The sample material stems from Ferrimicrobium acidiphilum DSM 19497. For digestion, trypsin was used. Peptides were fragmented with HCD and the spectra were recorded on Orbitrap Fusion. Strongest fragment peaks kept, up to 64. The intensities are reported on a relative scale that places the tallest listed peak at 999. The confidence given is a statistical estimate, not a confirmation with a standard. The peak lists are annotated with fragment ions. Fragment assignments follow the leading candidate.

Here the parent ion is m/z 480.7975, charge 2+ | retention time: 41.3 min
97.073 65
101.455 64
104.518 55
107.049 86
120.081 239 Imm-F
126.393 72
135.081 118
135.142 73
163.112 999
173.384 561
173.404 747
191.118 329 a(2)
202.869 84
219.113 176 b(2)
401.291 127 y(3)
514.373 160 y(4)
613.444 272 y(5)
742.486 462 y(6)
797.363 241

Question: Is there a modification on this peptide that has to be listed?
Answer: No, none to report.

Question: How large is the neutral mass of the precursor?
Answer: A neutral mass of 959.580 Da follows from (m/z − 1.00728) × 2.

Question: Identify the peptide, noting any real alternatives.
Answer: AFEVLLLR (confidence 0.99)

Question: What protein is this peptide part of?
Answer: NUDIX domain protein (FEAC_12720, A0A0D8FXE7), residues 16 to 23.

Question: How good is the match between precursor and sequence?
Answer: Expected m/z 480.7975; deviation 0.0 ppm.

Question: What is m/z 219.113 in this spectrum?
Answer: mz=219.113; ion=b(2); description=the first 2 residues (AF), charge 1+